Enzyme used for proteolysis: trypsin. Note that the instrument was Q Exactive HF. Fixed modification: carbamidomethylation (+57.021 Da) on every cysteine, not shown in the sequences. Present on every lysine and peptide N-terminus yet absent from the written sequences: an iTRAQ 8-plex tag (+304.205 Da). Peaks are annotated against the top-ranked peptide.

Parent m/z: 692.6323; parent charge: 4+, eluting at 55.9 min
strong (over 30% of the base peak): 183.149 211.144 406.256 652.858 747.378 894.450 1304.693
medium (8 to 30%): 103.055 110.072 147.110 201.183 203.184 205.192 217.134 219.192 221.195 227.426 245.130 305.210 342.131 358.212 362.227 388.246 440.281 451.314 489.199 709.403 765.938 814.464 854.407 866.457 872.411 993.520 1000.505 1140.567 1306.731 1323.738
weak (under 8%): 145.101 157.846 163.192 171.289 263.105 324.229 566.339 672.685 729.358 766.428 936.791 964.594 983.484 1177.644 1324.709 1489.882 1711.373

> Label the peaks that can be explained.
183.149  internal PL-CO
211.144  internal PL
305.210  tag ion
358.212  internal FPL
406.256  b(1)+
451.314  y(1)+
566.339  y(2)+
652.858  y(8)++
709.403  y(9)++
729.358  b(4)-H2O+
747.378  b(4)+
765.938  y(10)++
814.464  y(11)++
894.450  b(5)+
993.520  b(6)+
1140.567  b(7)+
1304.693  y(8)+

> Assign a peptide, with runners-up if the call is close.
TPEDFVFPLLPNEELRDK
Chance of being right: 0.99

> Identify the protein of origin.
E3 ubiquitin-protein ligase ARIH2 (ARIH2, A0A452GAN2), residues 190 to 207.

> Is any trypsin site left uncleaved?
Missed cleavage count: 1; located after R16.

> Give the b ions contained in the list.
b1, b4, b5, b6 and b7.